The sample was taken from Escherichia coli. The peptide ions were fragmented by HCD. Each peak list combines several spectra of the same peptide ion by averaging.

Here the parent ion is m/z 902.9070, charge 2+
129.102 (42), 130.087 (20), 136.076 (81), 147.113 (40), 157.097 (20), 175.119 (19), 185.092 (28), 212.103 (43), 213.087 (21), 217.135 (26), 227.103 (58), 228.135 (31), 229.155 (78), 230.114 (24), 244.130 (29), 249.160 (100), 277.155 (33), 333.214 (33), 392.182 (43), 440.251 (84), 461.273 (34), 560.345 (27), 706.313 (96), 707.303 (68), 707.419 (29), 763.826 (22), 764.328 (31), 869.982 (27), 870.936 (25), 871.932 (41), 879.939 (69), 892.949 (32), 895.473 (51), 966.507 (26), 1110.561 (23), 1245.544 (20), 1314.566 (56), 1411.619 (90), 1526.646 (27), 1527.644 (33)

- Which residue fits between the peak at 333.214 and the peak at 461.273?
  A residue mass of 128.059, that of glutamine (Q), matches the observed gap of 128.059.

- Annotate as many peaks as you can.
  249.160 is a2, 136.076 is immonium Y, 229.155 is y2-NH3, 895.473 is y8, 392.182 is b3, 129.102 is y1-H2O, 147.113 is y1, 461.273 is y4, 277.155 is b2, 333.214 is y3, 228.135 is int VQ, 185.092 is int DP-CO, 560.345 is y5, 966.507 is y9, 1110.561 is y11, 213.087 is int DP, 130.087 is y1-NH3

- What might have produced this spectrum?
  {"IYDPCCGSAGMFVQSVK": "99%"}

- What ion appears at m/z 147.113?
  The signal at m/z 147.113 is annotated y1: the last residue (K), charge 1+.